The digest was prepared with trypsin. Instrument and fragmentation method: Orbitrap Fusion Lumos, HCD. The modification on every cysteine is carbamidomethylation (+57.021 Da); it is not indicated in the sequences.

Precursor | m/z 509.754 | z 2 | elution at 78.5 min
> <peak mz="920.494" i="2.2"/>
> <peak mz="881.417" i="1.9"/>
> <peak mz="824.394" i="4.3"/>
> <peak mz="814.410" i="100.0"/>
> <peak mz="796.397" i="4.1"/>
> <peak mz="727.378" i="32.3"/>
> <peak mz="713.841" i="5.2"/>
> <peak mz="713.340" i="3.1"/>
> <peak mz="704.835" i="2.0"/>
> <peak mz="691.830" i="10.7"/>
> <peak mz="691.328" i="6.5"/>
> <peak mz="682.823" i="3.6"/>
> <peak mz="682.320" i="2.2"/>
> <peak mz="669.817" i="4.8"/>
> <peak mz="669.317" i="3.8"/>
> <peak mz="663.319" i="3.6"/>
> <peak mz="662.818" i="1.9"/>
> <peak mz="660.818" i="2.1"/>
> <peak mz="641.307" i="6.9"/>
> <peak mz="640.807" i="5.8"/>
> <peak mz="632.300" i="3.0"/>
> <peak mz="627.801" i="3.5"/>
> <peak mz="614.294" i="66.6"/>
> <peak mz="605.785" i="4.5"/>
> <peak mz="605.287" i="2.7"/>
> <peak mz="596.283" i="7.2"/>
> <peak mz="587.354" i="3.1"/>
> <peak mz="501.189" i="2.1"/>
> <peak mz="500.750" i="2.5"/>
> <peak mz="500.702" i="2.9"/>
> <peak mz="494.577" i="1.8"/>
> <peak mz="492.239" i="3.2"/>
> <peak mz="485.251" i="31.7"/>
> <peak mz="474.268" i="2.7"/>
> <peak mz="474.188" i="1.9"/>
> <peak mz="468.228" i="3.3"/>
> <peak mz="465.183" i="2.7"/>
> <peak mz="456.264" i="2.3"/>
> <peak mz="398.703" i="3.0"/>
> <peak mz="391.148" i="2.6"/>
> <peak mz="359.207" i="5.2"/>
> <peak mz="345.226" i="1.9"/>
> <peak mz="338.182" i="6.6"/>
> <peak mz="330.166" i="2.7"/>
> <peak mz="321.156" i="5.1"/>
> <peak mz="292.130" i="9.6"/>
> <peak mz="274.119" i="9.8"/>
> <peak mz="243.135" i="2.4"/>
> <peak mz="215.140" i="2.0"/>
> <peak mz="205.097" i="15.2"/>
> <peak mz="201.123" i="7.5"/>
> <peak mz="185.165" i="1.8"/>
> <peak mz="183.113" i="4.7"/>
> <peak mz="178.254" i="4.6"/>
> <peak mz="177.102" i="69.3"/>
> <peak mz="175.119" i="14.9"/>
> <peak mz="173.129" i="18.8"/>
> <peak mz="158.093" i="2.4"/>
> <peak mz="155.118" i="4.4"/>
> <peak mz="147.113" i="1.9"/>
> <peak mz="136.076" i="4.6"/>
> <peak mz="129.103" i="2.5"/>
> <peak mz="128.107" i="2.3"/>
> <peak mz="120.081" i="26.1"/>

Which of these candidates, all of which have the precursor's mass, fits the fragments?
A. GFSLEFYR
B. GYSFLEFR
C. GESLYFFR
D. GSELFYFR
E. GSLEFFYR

The answer is GFSLEFYR, option A. The b and y ions that match come to 8 for A, 1 for B, 1 for C, 2 for D and 3 for E.

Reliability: 0.99
Peak labels:
imm. F	120.081
imm. Y	136.076
y1-NH3	158.093
int(SL-CO)	173.129
y1	175.119
a2	177.102
int(SL-H2O)	183.113
int(SL)	201.123
b2	205.097
int(LE-CO)	215.140
int(LE)	243.135
b3-H2O	274.119
b3	292.130
y2-NH3	321.156
int(SLE)	330.166
y2	338.182
y6-H2O²⁺	398.703
y3-NH3	468.228
y3	485.251
p-H2O²⁺	500.750
y4-H2O	596.283
y4	614.294
b6-H2O	663.319
y5	727.378
y6-H2O	796.397
y6	814.410